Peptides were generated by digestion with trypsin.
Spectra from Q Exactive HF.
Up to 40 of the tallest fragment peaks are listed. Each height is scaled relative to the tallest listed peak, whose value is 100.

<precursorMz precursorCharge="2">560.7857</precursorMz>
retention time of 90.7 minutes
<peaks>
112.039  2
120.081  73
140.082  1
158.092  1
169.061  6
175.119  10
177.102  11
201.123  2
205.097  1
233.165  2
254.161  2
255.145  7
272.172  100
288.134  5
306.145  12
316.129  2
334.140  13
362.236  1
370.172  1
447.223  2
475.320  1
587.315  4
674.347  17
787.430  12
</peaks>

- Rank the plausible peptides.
  [Acetyl]-SGFLSSLDPR
Reliability: 0.99

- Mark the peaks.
  F immonium 120.08; y1-NH3 158.09; b2-H2O 169.06; y1 175.12; internal GF-CO 177.10; internal LS 201.12; internal GF 205.10; y2-H2O 254.16; y2-NH3 255.15; y2 272.17; a3 306.15; b3-H2O 316.13; b3 334.14; y3-NH3 370.17; b4 447.22; y5 587.32; y6 674.35; y7 787.43

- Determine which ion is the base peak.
  For m/z 272.172, the assignment is y2: the last 2 residues (PR), charge 1+.

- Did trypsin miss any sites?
  No.

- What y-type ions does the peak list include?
  y1, y2, y5, y6 and y7.

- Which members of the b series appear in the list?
  b3 and b4.